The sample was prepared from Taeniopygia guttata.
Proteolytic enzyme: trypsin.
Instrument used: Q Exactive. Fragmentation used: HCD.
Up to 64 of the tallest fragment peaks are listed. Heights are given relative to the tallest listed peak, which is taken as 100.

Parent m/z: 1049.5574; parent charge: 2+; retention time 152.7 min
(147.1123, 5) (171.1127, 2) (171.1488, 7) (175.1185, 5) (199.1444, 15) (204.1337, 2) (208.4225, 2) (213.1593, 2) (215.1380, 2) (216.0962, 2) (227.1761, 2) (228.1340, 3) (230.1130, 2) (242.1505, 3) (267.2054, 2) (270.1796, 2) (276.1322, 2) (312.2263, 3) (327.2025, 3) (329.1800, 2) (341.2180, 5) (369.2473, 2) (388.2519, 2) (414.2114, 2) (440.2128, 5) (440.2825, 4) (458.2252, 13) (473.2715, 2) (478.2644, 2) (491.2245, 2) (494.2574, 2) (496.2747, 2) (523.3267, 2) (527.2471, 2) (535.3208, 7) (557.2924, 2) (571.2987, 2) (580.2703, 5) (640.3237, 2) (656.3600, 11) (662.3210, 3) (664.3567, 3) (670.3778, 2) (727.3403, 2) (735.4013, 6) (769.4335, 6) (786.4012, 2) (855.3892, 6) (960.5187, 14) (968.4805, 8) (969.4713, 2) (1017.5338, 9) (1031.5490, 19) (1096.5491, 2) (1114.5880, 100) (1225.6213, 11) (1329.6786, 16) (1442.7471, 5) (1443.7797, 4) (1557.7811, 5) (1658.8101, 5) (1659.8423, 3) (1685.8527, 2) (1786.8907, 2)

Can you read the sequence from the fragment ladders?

The uncharged mass of the precursor at m/z 1049.5574 (2+) is 2097.100 Da.

In the y series, reading runs from the C-terminus and begins at water plus a proton (19.018):
y1 147.1123: +128.0945 = K
y3 388.2519: +241.1396 = a gap, perhaps L/I + Q
y4 535.3208: +147.0689 = F
y5 664.3567: +129.0359 = E
y6 735.4013: +71.0446 = A
y(n) 960.5187: +225.1174 = a gap, perhaps P + Q
y(n) 1017.5338: +57.0151 = G
y(n) 1114.5880: +97.0542 = P
y(n) 1329.6786: +215.0906 = a gap, perhaps N + T, or Q + S
y(n) 1442.7471: +113.0685 = L/I
y(n) 1557.7811: +115.0340 = D
y(n) 1658.8101: +101.0290 = T
Subtracting the last y ion from MH+: 439.30 = residues not identified by this step

Reading from the N-terminal end, the b series starts at a proton (1.007):
b2 199.1444: +198.1371 = maybe V + V
b3 312.2263: +113.0819 = L/I
b4 369.2473: +57.0210 = G
b5 440.2825: +71.0352 = A
b7 656.3600: +216.0775 = a gap, perhaps D + T, or E + S
b8 769.4335: +113.0735 = L/I

Together the steps give [198.1371]LGATDL[215.0906]PG[225.1174]AEF[241.1396]K, with each open stretch written as its mass. L stands for leucine or isoleucine, which have the same mass.

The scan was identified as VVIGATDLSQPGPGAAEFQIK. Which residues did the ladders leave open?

198.1371: VV, 198.137 by calculation
215.0906: SQ, 215.091 by calculation
225.1174: PGA, 225.111 by calculation
241.1396: QI, 241.143 by calculation
The whole peptide comes to 2097.111 Da, against 2097.100 measured.

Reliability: 0.99
What each peak is:
y1	147.1123
int(IG)	171.1127
a2	171.1488
b2	199.1444
int(VI)	213.1593
int(SQ)	216.0962
int(GAT)	230.1130
int(QI)	242.1505
int(VIG)	270.1796
int(FQ)	276.1322
b3	312.2263
int(LSQ)	329.1800
int(VIGA)	341.2180
b4	369.2473
y3	388.2519
b5	440.2825
b6-H2O	523.3267
y4	535.3208
b7	656.3600
y5	664.3567
y6	735.4013
b8	769.4335
y9	960.5187
y10	1017.5338
y11	1114.5880
y12-NH3	1225.6213
y13	1329.6786
y14	1442.7471
y15	1557.7811
y16	1658.8101
y18	1786.8907